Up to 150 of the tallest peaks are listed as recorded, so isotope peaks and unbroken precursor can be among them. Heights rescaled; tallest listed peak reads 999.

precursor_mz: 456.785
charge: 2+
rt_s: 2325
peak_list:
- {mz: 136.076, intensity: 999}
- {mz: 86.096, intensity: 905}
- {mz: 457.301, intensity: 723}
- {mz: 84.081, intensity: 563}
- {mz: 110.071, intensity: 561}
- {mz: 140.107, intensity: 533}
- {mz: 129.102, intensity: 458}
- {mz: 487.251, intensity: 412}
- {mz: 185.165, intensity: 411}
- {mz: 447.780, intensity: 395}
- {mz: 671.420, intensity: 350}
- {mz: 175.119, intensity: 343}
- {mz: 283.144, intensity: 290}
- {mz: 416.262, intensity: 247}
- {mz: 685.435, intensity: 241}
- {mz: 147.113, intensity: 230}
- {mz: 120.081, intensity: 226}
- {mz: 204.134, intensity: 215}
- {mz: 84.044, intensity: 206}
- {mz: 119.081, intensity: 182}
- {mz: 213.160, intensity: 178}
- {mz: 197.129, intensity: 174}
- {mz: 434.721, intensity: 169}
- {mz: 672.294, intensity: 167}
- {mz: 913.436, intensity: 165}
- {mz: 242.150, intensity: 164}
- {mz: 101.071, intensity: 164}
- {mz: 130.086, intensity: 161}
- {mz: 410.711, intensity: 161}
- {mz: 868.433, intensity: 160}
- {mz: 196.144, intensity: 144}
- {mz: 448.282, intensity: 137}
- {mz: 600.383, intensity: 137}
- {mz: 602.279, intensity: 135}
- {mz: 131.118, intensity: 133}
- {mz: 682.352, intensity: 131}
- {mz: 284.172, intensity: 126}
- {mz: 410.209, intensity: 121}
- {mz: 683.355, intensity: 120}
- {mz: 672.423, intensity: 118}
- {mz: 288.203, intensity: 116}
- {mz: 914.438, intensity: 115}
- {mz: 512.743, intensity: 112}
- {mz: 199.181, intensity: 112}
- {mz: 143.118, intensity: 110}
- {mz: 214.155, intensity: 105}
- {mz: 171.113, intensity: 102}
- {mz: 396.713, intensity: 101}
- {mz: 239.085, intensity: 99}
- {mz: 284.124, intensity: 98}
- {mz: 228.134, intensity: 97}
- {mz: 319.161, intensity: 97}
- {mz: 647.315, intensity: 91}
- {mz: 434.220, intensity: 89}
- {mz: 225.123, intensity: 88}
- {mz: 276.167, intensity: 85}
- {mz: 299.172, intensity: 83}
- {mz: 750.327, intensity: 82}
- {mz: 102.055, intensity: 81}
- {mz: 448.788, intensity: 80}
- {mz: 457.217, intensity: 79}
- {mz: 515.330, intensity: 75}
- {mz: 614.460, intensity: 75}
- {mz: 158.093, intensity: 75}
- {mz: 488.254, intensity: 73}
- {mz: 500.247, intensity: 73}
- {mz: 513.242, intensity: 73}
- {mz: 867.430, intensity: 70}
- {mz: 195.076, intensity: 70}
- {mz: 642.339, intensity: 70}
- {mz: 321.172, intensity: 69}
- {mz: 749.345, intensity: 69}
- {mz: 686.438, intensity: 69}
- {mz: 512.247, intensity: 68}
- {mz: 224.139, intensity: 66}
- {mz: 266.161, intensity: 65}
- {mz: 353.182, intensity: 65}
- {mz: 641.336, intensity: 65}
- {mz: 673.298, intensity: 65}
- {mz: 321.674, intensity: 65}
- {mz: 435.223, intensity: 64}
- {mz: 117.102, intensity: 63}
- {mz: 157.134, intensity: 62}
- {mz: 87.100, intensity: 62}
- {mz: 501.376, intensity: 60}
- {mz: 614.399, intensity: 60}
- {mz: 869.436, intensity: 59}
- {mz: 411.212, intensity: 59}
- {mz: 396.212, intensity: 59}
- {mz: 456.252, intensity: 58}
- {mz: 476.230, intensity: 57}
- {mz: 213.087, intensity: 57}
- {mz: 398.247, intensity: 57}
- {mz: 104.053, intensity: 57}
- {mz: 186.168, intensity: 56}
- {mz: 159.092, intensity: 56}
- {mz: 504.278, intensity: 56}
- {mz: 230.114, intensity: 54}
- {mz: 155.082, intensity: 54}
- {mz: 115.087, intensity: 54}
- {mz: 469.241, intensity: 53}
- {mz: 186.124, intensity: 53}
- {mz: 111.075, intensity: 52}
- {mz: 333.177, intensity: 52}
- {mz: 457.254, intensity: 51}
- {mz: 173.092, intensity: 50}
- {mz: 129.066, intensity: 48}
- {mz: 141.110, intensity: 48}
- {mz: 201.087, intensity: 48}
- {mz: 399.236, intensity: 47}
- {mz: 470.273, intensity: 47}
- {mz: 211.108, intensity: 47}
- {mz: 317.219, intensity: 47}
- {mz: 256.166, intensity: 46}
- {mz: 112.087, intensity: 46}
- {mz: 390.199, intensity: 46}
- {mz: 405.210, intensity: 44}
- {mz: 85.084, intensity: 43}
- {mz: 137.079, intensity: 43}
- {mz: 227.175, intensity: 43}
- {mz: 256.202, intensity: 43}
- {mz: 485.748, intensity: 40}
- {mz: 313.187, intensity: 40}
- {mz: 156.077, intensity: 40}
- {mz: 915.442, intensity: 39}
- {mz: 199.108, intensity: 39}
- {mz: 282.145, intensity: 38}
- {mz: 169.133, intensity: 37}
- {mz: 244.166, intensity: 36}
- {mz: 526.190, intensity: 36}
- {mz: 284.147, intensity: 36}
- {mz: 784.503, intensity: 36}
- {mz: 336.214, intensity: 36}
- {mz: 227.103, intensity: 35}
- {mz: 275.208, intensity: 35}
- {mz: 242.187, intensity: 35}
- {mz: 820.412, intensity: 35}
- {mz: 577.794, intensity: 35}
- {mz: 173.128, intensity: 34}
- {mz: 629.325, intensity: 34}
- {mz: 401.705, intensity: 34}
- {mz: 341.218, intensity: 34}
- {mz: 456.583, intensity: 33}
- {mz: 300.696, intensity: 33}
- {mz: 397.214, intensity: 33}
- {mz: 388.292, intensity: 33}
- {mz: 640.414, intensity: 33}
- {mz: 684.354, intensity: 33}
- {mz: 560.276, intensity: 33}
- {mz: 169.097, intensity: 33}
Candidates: {"QLAK[+56.0262]QLR": 0.55, "QLAK[+56.0262]QIR": 0.20, "something else": 0.25}
The sequence fits with Ile and with Leu.
Precursor neutral mass: 911.555 Da
Assignments under the best match: 175.119 y1, 288.203 y2, 416.262 y3, 600.383 y4, 300.696 y4²⁺, 671.420 y5, 336.214 y5²⁺, 784.503 y6, 242.150 b2, 313.187 b3, 158.093 y1-NH3, 399.236 y3-NH3, 224.139 b2-H2O, 225.123 b2-NH3, 101.071 a1, 214.155 a2, 447.780 p-H2O²⁺, 84.044 immonium Q-NH3, 86.096 immonium L/I, 112.087 immonium R-NH3, 87.100 immonium L/I iso1, 448.282 p-H2O²⁺ iso1, 672.423 y5 iso1

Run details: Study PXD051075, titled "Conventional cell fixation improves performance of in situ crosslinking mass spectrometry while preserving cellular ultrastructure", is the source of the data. Species listed for the study: Escherichia coli and Homo sapiens. Live, formaldehyde-fixed or fixed+permeabilized A549 cells labeled with 1 mM NHS ester for 30 min, Tris-quenched, formaldehyde reversed by boiling, SP3 cleanup, trypsin digest, C18 ZipTip; nanoLC C18 50 cm, Orbitrap Eclipse DDA stepped HCD. Conditions of this sample: strain: A549; material: cells; treatment: no fixation; dose: 1 mM labeling reagent; time: 30 min labeling; medium: Ham's F-12K with 10% FBS. The enzyme used for digestion was trypsin. Note that the data were acquired on Orbitrap Eclipse with HCD fragmentation.